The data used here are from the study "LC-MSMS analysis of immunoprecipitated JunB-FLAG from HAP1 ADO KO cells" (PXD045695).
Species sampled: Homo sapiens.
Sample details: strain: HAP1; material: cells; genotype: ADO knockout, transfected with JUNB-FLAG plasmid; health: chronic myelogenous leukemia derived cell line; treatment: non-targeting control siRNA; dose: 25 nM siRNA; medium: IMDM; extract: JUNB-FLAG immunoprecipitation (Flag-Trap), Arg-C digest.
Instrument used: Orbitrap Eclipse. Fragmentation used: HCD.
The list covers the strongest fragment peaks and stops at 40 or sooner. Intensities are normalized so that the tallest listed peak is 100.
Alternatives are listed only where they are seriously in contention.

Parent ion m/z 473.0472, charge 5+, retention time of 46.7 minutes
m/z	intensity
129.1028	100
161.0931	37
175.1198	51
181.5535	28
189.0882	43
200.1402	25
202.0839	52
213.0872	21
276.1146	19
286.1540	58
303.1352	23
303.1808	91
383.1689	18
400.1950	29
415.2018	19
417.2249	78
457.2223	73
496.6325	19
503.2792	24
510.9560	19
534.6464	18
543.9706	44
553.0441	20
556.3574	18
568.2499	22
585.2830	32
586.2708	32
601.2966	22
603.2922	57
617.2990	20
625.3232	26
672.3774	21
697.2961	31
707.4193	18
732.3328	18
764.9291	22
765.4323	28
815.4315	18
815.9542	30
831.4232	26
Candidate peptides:
  TSNIKLDKIMKELDEEGNQR 90%
Formula: C98H169N29O36S
Mass error: -0.4 ppm
Explained intensity: 53%
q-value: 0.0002
From protein: Rho-associated protein kinase 1 (ROCK1, Q13464)
Organism: Homo sapiens
Neutral mass: 2360.200 Da
Order taken from the database: T1-S2, I4-D14, E16-G17
Ions assigned: 303.1808 -> y2 | 417.2249 -> y3 | 457.2223 -> y4-NH3 | 286.1540 -> y2-NH3 | 603.2922 -> y5 | 202.0839 -> internal SN | 175.1198 -> y1 | 543.9706 -> b14+++ | 189.0882 -> b2 | 161.0931 -> a2 | 586.2708 -> y5-NH3 | 585.2830 -> y5-H2O | 400.1950 -> y3-NH3 | 303.1352 -> b3 | 732.3328 -> y6